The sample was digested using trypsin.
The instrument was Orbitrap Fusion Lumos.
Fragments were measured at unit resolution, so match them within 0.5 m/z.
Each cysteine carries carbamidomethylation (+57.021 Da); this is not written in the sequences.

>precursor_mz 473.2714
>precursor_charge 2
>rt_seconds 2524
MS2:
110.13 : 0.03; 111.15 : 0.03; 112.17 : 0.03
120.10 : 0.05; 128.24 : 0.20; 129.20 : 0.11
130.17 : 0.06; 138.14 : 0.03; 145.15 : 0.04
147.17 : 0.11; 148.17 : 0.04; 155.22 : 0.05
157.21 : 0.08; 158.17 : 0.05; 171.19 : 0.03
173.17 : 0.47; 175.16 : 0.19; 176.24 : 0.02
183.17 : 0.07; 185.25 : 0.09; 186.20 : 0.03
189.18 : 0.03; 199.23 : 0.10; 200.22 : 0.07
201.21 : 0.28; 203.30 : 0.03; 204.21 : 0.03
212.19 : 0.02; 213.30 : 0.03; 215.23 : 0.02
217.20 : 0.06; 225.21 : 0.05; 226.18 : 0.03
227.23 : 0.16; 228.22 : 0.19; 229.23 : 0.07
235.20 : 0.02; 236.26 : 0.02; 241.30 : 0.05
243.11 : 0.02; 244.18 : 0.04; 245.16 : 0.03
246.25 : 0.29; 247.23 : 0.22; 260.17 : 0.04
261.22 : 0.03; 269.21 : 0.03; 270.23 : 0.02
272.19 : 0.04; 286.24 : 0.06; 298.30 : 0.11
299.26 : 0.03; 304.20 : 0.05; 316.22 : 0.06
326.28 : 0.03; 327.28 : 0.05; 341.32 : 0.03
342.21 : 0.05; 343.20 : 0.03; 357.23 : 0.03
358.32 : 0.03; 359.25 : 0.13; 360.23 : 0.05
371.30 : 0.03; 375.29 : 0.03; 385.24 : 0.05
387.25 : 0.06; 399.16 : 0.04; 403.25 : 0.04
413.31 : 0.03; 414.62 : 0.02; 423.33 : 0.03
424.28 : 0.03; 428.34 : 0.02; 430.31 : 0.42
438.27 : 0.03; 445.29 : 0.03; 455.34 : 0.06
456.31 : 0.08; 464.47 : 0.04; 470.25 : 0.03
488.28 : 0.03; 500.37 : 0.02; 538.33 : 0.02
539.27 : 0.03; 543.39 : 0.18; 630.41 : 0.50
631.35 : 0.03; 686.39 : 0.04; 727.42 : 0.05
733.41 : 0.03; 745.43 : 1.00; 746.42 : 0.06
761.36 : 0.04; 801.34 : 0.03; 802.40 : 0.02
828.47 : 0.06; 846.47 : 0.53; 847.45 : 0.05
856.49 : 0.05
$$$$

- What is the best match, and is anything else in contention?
  VTDSLALAR (confidence 99%)

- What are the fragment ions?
  y1 = 175.16 | y2 = 246.25 | y3 = 359.25 | y4 = 430.31 | y5 = 543.39 | y6 = 630.41 | y7 = 745.43 | y8 = 846.47 | b2 = 201.21 | b3 = 316.22 | b4 = 403.25 | y2-18 = 228.22 | y3-17 = 342.21 | y4-17 = 413.31 | y7-18 = 727.42 | y8-18 = 828.47 | b2-18 = 183.17 | b3-18 = 298.30 | b4-18 = 385.24 | a2 = 173.17 | y6 13C = 631.35 | y7 13C = 746.42 | y8 13C = 847.45

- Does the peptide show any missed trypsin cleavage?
  It has none.

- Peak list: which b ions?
  b2, b3 and b4.

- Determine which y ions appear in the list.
  y1, y2, y3, y4, y5, y6, y7 and y8.